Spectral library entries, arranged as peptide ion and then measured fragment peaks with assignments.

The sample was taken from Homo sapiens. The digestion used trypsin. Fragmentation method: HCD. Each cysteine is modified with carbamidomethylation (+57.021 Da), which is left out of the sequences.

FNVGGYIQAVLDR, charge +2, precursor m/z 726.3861
1091.584 <100%> [y(10)]
262.119 <92%> [b(2)]
120.081 <62%> [imm F]
1190.653 <34%> [y(11)]
814.478 <33%> [y(7)]
701.395 <30%> [y(6)]
1034.562 <26%> [y(9)]
175.119 <18%> [y(1)]
573.335 <15%> [y(5)]
977.542 <13%> [y(8)]
217.097 <12%>
245.092 <11%> [b(2)-NH3]
403.230 <11%> [y(3)]
234.124 <8%> [a(2)]
361.186 <7%> [b(3)]
502.298 <7%> [y(4)]
1315.659 <7%>
186.125 <6%> [int(NV-CO)]
621.268 <6%> [b(6)-NH3]
136.076 <5%> [imm Y]
214.118 <5%> [int(NV)]
638.292 <5%> [b(6)]
593.271 <4%>
290.146 <4%> [y(2)]
121.291 <4%>
349.187 <4%>
121.281 <3%>
430.209 <3%>
1070.513 <3%>
401.181 <3%> [b(4)-NH3]
734.353 <3%> [b(7)-NH3]
328.165 <3%>
278.112 <3%> [int(GGY)]
595.832 <2%> [y(11)^2+]
377.182 <2%> [int(VGGY)]
717.871 <2%> [prec-NH3^2+]
120.072 <2%>
103.055 <2%>
120.067 <1%>
333.193 <1%> [a(3)]
373.186 <1%>
684.364 <1%> [y(6)-NH3]
132.289 <1%>
175.086 <1%>
132.298 <1%>
576.250 <1%>
708.869 <1%>
1071.495 <1%>
271.138 <1%> [int(NVG)]
233.150 <1%>
474.200 <1%>
319.141 <1%>
672.917 <1%>
343.162 <1%>
1069.503 <1%>
418.208 <1%> [b(4)]
165.102 <1%>
391.197 <1%> [int(GGYI)]
862.404 <1%> [b(8)-NH3]
748.374 <1%>
381.219 <1%>
610.294 <1%> [a(6)]
458.204 <1%> [b(5)-NH3]
Confidence: near certain, 98%